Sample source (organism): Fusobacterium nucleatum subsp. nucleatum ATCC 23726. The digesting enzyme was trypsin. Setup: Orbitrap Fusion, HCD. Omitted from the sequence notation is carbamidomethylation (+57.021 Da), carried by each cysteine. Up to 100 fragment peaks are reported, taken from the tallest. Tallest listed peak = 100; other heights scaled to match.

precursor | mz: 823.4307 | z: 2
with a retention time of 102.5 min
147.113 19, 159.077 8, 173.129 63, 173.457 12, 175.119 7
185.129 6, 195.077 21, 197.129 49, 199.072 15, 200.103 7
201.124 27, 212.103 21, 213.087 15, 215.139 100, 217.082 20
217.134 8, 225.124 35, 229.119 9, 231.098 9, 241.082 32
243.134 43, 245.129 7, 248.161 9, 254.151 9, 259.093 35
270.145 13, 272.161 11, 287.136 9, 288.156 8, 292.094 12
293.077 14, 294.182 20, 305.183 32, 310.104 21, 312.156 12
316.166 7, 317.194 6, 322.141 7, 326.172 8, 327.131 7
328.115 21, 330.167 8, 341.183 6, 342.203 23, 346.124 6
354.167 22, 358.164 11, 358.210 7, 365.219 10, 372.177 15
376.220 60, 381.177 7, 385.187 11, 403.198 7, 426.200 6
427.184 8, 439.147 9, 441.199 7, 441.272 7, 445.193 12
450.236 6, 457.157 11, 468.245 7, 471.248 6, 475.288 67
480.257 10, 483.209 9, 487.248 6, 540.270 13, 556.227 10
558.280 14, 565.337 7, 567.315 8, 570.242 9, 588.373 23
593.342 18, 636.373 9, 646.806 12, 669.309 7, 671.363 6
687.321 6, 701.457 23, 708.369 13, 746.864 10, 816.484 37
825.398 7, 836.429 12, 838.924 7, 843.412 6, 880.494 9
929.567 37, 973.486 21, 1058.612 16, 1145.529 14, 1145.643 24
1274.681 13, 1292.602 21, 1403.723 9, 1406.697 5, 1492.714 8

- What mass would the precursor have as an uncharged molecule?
  1644.847 Da, calculated as (m/z − 1.00728) × 2.

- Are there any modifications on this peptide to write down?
  No, none.

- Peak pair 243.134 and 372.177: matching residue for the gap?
  Gap 129.043: glutamate (E), residue mass 129.043.

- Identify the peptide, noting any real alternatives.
  ELEESELDLIVAGTK [0.99]

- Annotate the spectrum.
  147.113 = y1, 215.139 = a2, 225.124 = b2-H2O, 243.134 = b2, 248.161 = y2, 288.156 = y3-NH3, 305.183 = y3, 312.156 = internal SEL-H2O, 328.115 = internal EES-H2O, 330.167 = internal SEL, 342.203 = internal LDL, 346.124 = internal EES, 354.167 = b3-H2O, 358.164 = internal ELD, 358.210 = y4-H2O, 372.177 = b3, 376.220 = y4, 441.272 = internal DLIV, 445.193 = internal SELD, 471.248 = internal ELDL, 475.288 = y5, 483.209 = b4-H2O, 570.242 = b5-H2O, 588.373 = y6, 701.457 = y7, 816.484 = y8, 929.567 = y9, 1058.612 = y10, 1145.643 = y11, 1274.681 = y12, 1403.723 = y13
Probable second peptide in the scan: NPDVLIDREM[Oxidation]SDDAPFASLAFK, 3+, precursor 823.06. Ions: 212.103 = b2, 294.182 = y2, 327.131 = b3, 365.219 = y3, 426.200 = b4, 565.337 = y5, 636.373 = y6, 880.494 = y8